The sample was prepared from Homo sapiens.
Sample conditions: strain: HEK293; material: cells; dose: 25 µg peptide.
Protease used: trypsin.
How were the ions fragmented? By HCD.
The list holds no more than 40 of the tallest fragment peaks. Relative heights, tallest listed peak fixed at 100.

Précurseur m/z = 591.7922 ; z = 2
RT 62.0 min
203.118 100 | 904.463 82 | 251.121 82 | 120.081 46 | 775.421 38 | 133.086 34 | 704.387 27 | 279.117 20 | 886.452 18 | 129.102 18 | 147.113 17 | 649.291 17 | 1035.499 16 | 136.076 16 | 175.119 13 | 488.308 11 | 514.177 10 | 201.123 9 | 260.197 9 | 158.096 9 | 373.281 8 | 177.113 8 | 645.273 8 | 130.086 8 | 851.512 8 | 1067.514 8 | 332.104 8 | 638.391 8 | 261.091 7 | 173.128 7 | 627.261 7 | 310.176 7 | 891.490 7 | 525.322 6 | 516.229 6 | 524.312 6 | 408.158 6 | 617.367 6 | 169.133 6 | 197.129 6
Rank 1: FMQ(+0.98)ASEDLLK (prob. 99%)
Modifications: deamidation on Q3; Calculated monoisotopic mass: 1181.5638 Da; Intensity explained: 57%; Cleavages seen: 8 of 9; Order not fixed by the main ion series: S5-E6
Fragment matches:
120.081	F immonium
129.102	y1-H2O
130.086	y1-NH3
147.113	y1
251.121	a2
260.197	y2
261.091	int(MQ(+0.98))
279.117	b2
373.281	y3
408.158	b3
488.308	y4
704.387	y6
775.421	y7
886.452	y8-H2O
904.463	y8
1035.499	y9